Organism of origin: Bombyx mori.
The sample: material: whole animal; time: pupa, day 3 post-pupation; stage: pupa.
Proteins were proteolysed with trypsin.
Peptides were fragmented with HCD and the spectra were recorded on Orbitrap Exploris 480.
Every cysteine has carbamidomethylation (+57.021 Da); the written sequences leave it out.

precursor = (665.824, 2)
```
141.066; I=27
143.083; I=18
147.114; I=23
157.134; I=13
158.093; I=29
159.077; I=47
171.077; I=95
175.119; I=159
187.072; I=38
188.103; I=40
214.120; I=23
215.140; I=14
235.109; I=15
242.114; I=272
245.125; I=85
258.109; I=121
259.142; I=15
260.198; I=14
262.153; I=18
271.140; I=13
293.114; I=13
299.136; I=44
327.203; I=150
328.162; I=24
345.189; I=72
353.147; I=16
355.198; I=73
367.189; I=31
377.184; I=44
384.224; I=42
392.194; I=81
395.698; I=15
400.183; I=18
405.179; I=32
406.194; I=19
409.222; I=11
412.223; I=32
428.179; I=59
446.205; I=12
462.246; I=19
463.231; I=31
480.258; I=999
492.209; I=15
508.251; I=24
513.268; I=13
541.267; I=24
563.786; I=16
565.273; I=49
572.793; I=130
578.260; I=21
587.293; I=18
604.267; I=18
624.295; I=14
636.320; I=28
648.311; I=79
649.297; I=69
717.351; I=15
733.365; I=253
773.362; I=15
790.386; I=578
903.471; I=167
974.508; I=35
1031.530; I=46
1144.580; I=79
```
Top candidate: GEP[+15.9949]GAIGPAGYP[+15.9949]GR (fair, 75%) or something else (speculative, 25%)
Neutral mass: 1329.633 Da
Ions assigned: 790.386 y8 | 242.114 int P[+15.9949]GA | 733.365 y7 | 903.471 y9 | 175.119 y1 | 572.793 y12(2+) | 171.077 int P[+15.9949]G | 1144.580 y12 | 355.198 int P[+15.9949]GAI | 345.189 y3 | 428.179 b5 | 565.273 y5 | 159.077 a2 | 1031.530 y11 | 187.072 b2 | 974.508 y10 | 412.223 int P[+15.9949]GAIG | 405.179 int AGYP[+15.9949] | 367.189 y7(2+) | 158.093 y1-NH3 | 328.162 y3-NH3 | 541.267 b6 | 508.251 y4 | 143.083 int P[+15.9949]G-CO | 400.183 a5 | 395.698 y8(2+) | 773.362 y8-NH3 | 513.268 a6